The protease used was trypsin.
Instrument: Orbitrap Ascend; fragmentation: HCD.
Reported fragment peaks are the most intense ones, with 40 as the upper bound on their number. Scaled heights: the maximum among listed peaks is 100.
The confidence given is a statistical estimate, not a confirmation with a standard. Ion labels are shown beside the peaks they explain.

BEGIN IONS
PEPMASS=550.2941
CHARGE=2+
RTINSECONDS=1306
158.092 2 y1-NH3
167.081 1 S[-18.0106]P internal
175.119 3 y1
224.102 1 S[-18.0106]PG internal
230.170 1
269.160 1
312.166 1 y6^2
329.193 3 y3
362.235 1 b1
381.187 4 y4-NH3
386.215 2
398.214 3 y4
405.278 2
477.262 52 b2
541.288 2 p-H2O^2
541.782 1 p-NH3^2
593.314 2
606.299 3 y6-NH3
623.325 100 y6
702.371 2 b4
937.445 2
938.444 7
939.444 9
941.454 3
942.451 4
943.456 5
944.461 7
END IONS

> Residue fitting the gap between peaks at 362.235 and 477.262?
The separation is 115.027, consistent with aspartate (D) at residue mass 115.027.

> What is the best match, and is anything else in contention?
[+304.2071]-GDPQS[-18.0106]PGR - 90%

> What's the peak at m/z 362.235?
Peak m/z 362.235 -> b1: the first residue (G), charge 1+.